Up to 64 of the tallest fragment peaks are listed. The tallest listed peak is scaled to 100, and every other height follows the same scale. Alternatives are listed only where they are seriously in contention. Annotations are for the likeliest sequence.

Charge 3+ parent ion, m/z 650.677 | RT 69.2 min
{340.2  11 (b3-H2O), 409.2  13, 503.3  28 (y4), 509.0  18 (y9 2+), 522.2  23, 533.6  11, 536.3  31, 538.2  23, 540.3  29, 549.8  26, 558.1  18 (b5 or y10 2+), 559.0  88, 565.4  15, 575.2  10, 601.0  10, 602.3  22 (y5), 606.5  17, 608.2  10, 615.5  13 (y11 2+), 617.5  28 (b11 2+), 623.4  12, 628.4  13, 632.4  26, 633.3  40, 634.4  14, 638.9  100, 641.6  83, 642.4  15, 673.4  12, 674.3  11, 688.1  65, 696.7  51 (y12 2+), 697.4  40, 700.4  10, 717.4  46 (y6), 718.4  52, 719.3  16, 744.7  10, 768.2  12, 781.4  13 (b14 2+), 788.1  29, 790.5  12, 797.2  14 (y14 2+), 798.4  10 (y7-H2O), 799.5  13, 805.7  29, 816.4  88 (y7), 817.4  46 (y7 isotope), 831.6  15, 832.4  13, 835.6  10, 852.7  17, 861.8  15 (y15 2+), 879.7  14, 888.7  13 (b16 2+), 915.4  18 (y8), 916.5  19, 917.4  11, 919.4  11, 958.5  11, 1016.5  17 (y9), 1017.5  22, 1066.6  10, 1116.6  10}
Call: EVESLYNVTVVDVNTIR (99%)
Modified residues: none
Monoisotopic mass: 1949.0106 Da
Explained intensity: 30%

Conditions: The proteins underwent trypsin digestion. The instrument was LTQ Orbitrap Velos, and the fragmentation method was CID. The fragment scans are low resolution (about ±0.5 m/z).